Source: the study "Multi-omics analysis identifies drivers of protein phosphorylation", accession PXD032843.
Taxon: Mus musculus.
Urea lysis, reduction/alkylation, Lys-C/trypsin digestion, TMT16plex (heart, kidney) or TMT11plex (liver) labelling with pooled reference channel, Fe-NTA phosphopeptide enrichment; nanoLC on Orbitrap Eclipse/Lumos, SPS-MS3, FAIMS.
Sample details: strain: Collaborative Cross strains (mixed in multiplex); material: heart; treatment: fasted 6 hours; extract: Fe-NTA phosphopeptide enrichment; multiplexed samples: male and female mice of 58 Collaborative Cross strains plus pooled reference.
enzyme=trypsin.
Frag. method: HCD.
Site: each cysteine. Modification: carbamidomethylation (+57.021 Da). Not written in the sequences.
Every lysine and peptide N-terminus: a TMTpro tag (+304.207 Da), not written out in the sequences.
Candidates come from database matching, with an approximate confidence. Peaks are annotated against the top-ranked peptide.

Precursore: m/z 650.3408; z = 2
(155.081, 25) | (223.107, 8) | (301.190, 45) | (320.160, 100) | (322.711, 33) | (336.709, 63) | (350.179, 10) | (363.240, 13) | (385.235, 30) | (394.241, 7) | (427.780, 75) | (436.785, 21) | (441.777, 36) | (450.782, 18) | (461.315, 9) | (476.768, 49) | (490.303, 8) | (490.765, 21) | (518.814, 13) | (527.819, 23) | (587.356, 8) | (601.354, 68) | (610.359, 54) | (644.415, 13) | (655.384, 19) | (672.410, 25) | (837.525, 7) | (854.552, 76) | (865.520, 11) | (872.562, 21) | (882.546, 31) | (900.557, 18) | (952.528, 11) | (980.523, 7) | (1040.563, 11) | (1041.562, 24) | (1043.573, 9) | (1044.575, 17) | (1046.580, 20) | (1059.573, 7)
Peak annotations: 223.107 = y2; 320.160 = y3; 461.315 = b1; 980.523 = b6; 490.765 = b6(2+); 672.410 = b4-H3PO4; 336.709 = b4-H3PO4(2+); 385.235 = b5-H3PO4(2+); 882.546 = b6-H3PO4; 441.777 = b6-H3PO4(2+); 1059.573 = b7-H2O; 490.303 = b7-H3PO4(2+); 518.814 = b8-H3PO4(2+); 952.528 = a6; 601.354 = parent-H3PO4(2+); 155.081 = internal PG
Proposed peptides:
#1 RAS(ph)APLPGF, high
Molecular formula: C50[13C]7H92N13[15N]2O17P
Intensity explained: 44%
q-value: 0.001
Organism: Mus musculus
Precursor neutral mass: 1298.667 Da
Specificity: one end was not made by the enzyme
Residues whose order the peaks leave open: A2-L6, G8-F9